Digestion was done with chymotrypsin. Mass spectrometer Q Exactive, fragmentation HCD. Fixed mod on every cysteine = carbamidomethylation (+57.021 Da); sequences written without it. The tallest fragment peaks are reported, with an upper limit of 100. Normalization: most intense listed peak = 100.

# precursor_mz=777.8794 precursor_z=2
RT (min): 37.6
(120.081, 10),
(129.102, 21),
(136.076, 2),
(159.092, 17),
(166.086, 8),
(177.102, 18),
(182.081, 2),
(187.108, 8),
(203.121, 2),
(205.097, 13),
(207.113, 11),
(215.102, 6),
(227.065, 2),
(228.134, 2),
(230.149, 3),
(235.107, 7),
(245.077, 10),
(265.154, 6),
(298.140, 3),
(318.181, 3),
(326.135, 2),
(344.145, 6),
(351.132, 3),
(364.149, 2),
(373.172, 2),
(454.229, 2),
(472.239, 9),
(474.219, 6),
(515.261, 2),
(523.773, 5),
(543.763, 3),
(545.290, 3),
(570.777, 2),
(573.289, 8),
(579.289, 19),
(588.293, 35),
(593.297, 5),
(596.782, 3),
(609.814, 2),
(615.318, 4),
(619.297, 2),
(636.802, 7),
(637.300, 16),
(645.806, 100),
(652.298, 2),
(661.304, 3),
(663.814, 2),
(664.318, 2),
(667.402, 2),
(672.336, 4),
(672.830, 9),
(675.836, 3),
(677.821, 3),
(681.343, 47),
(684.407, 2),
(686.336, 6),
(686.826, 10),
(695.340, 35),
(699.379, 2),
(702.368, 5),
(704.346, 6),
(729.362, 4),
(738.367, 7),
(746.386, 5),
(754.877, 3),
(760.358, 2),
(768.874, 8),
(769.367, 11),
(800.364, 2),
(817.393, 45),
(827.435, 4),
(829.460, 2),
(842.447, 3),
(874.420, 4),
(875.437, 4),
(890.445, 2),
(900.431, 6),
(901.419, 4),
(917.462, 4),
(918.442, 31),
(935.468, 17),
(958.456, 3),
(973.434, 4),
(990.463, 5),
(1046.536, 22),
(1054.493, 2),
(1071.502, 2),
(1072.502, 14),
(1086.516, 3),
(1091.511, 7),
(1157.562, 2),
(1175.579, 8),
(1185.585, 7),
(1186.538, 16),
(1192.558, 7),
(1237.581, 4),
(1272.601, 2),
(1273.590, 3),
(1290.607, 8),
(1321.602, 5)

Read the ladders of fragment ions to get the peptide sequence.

Precursor m/z = 777.8794, charge = 2+, neutral mass = 1553.744 Da.

y series, read from the C-terminus, beginning at water plus a proton (19.018):
y1 166.086: +147.068 = F
y2 265.154: +99.068 = V
y(n) 738.367: +473.213 = a gap that this step does not resolve
y(n) 1237.581: +499.214 = a gap that this step does not resolve
From the end of the y ladder to the whole peptide (MH+): 317.17 = a gap that this step does not resolve

Starting from a proton (1.007), the b series reads from the N-terminus:
b2 205.097: +204.090 = possibly F + G (order not shown)
b3 318.181: +113.084 = L/I
b(n) 702.368: +384.187 = a gap that this step does not resolve
b(n) 817.393: +115.025 = D
b(n) 918.442: +101.049 = T
b(n) 1046.536: +128.094 = K
b(n) 1175.579: +129.043 = E
b(n) 1290.607: +115.028 = D
From the last b ion to the whole peptide (MH+ - H2O): 246.13 = possibly F + V (order not shown)

From these steps alone: [204.090]L[384.187]DTKEDVF. Each L may be isoleucine.

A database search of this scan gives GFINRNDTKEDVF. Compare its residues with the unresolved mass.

204.090: GF, 204.090 by calculation
384.187: NRN, 384.187 by calculation
Calculated mass 1553.747 Da; observed 1553.744 Da.

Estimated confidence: high
What each peak is: 120.081 = immonium F; 166.086 = y1; 177.102 = a2; 187.108 = DV-CO internal; 205.097 = b2; 215.102 = DV internal; 227.065 = ED-H2O internal; 228.134 = IN internal; 230.149 = TK internal; 245.077 = ED internal; 265.154 = y2; 318.181 = b3; 326.135 = EDV-H2O internal; 344.145 = EDV internal; 373.172 = KED internal; 472.239 = KEDV internal; 474.219 = DTKE internal; 515.261 = b9-NH3^2; 523.773 = b9^2; 579.289 = b10-H2O^2; 588.293 = b10^2; 619.297 = y10^2; 636.802 = b11-H2O^2; 637.300 = b11-NH3^2; 645.806 = b11^2; 675.836 = y11^2; 686.336 = b12-H2O^2; 686.826 = b12-NH3^2; 695.340 = b12^2; 702.368 = b6; 738.367 = y6; 768.874 = precursor-H2O^2; 769.367 = precursor-NH3^2; 800.364 = b7-NH3; 817.393 = b7; 890.445 = a8; 900.431 = b8-H2O; 901.419 = b8-NH3; 918.442 = b8; 1046.536 = b9; 1157.562 = b10-H2O; 1175.579 = b10; 1237.581 = y10; 1272.601 = b11-H2O; 1273.590 = b11-NH3; 1290.607 = b11
Looks chimeric with: SFETTDESLRSHF (2+), giving 235.107 = b2; 364.149 = b3; 875.437 = y7; 990.463 = y8; 1091.511 = y9; 1192.558 = y10; 1321.602 = y11